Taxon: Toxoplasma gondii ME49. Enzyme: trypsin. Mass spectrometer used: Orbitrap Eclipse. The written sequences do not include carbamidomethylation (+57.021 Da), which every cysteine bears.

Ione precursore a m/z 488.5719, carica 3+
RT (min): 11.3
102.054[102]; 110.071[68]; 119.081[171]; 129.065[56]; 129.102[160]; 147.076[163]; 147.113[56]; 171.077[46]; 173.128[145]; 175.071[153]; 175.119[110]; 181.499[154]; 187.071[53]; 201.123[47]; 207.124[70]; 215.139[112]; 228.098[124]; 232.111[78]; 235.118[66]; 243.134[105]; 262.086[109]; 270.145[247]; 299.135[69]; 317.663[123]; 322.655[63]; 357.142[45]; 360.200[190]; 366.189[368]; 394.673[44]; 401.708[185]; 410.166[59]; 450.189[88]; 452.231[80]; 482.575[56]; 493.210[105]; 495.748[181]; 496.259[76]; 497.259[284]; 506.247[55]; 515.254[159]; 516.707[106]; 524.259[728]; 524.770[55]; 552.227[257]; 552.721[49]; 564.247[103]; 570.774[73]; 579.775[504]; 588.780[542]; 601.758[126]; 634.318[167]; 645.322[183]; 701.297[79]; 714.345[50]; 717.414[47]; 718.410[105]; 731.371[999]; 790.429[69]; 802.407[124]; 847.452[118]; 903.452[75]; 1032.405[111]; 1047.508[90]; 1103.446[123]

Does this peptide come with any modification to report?
No, none.

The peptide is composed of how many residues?
14 residues long.

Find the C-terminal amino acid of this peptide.
R = arginine.

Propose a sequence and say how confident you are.
SSLEGSTAPHHGQR
Conf.: 99%

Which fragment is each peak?
y6+ at 731.37 | y10++ at 524.26 | y11++ at 588.78 | y11-H2O++ at 579.78 | y6++ at 366.19 | y4+ at 497.26 | b3-H2O+ at 270.15 | y3+ at 360.20 | y7++ at 401.71 | y12++ at 645.32 | y9++ at 495.75 | y5+ at 634.32 | a2+ at 147.08 | y10-H2O++ at 515.25 | b2+ at 175.07 | SL-CO internal at 173.13 | y7+ at 802.41 | y5++ at 317.66 | LE-CO internal at 215.14 | y1+ at 175.12 | LE internal at 243.13 | Imm-E at 102.05 | y10+ at 1047.51 | y8++ at 452.23 | y8+ at 903.45 | PH-CO internal at 207.12 | Imm-H at 110.07 | PH internal at 235.12 | EG internal at 187.07 | y6-NH3+ at 714.35 | SL internal at 201.12

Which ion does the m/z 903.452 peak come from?
The ion y8+ accounts for m/z 903.452: the last 8 residues (TAPHHGQR), charge 1+.